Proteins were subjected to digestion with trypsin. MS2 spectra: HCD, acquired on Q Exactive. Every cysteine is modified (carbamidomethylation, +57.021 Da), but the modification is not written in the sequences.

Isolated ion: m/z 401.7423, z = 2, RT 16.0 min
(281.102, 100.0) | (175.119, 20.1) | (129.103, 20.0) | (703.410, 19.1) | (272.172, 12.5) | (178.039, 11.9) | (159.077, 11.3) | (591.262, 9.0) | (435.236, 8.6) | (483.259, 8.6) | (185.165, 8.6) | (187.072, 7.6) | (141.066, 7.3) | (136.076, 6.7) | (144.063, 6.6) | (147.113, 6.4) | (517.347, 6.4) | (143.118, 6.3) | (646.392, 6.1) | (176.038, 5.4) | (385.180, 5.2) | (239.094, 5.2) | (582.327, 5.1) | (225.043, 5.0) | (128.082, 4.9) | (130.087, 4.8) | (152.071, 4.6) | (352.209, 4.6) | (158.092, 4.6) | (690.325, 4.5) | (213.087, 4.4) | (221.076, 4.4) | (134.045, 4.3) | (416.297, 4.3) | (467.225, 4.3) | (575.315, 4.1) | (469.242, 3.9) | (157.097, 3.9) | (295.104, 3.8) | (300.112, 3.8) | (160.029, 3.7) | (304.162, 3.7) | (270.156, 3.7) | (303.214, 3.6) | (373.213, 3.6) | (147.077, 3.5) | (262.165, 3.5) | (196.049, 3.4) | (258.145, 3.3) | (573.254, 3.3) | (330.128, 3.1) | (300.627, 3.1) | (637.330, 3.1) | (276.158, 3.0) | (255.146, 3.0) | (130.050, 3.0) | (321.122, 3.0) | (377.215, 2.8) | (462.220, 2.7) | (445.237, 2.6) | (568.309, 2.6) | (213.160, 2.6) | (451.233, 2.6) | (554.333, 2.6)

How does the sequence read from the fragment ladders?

Converting the precursor at m/z 401.7423 (2+) to neutral mass gives 801.470 Da.

y ladder from the C-terminus, baseline water + proton = 19.018:
y1 147.113: +128.095 = K
y2 303.214: +156.101 = R
y3 416.297: +113.083 = L/I
y4 517.347: +101.050 = T
y5 646.392: +129.045 = E
y6 703.410: +57.018 = G
From the final y ion to the whole peptide (MH+): 99.07 = V

The matched peptide reads VGETIRK and has a calculated mass of 801.471 Da. The ladders do not distinguish L from I.

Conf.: 0.99
Ions assigned: y1 at 147.113, y2 at 303.214, y3 at 416.297, y4 at 517.347, y5 at 646.392, y6 at 703.410, y6++ at 352.209, b2 at 157.097, y1-NH3 at 130.087, a2 at 129.103, a3 at 258.145